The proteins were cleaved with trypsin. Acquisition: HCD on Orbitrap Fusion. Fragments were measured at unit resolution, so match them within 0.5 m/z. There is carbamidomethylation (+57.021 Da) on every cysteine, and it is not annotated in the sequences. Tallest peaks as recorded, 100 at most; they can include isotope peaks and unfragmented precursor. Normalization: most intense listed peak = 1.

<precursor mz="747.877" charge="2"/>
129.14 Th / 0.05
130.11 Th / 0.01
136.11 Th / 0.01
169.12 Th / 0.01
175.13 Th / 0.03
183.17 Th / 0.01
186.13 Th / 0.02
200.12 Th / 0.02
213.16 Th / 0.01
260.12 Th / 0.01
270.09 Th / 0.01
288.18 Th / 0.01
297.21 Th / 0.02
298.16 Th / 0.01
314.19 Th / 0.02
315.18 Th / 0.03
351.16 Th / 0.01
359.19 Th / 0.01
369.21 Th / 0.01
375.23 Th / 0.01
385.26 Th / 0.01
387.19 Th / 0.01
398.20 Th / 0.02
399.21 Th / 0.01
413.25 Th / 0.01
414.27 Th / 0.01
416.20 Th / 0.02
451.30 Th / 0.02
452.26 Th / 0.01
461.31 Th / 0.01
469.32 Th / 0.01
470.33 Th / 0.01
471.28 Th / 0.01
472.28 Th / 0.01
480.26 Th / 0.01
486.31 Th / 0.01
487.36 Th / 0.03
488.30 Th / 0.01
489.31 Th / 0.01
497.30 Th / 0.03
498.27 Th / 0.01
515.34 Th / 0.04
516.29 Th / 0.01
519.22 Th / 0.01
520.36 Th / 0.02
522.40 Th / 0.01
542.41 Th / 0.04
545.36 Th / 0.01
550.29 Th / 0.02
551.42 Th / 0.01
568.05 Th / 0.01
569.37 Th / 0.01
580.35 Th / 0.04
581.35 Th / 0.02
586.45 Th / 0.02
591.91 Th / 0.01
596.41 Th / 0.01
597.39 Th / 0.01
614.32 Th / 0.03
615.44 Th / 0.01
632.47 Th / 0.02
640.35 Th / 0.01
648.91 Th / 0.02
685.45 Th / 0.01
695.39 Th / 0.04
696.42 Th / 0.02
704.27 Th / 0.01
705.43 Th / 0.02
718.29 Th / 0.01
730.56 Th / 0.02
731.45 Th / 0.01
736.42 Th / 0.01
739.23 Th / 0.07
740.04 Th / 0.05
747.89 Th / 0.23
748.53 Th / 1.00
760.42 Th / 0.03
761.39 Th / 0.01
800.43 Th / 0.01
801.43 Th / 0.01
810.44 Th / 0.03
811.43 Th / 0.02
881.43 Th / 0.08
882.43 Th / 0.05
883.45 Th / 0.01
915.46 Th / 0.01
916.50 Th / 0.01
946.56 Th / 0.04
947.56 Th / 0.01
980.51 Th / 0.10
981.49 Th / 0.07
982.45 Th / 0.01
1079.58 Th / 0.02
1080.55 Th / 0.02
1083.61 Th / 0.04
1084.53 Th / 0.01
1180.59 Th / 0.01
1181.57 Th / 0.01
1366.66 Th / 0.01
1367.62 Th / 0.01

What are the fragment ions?
y(1): 175.13
y(2): 288.18
y(3): 451.30
y(4): 580.35
y(5): 695.39
y(6): 810.44
y(7): 881.43
y(8): 980.51
y(9): 1079.58
y(10): 1180.59
y(12): 1366.66
b(2): 186.13
b(3): 315.18
b(4): 416.20
b(5): 515.34
b(6): 614.32
b(7): 685.45
b(8): 800.43
b(9): 915.46
b(2)-NH3: 169.12
b(3)-H2O: 297.21
b(4)-H2O: 398.20
b(5)-H2O: 497.30
b(6)-H2O: 596.41
a(5): 487.36
parent-H2O 2+: 739.23
imm. Y: 136.11
b(5) 13C: 516.29
y(4) 13C: 581.35
b(6) 13C: 615.44
y(5) 13C: 696.42
b(8) 13C: 801.43
y(6) 13C: 811.43
y(7) 13C: 882.43
b(9) 13C: 916.50
y(8) 13C: 981.49

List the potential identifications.
1. KGETVVADDEYIR | 0.99